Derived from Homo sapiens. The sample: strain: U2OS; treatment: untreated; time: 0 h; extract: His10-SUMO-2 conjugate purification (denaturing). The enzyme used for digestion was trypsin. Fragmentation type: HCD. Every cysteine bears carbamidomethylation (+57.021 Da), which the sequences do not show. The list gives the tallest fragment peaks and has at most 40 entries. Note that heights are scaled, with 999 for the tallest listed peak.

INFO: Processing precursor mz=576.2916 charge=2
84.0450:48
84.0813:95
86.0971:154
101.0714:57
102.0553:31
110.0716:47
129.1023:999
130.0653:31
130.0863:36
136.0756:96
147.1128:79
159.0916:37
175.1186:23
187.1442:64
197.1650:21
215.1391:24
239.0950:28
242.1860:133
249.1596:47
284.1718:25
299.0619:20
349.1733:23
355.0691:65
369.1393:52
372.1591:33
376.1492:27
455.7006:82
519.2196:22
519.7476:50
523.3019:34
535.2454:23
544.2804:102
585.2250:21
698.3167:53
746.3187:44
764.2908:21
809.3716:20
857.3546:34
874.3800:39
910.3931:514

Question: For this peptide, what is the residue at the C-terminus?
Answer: Lysine (K)

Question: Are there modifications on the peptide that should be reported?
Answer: None.

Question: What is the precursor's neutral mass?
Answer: (m/z − 1.00728) × 2 = 1150.569 Da.

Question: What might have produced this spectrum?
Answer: LKPDYWSDK
Probability correct: 99%

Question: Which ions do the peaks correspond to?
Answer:
129.10 y1-H2O
910.39 y7
86.10 L/I immonium
242.19 b2
136.08 Y immonium
84.08 K-NH3 immonium
455.70 y7++
147.11 y1
698.32 y5
519.75 y8++
159.09 W immonium
130.09 y1-NH3
376.15 int PDY
535.25 y4
349.17 y3
764.29 int PDYWSD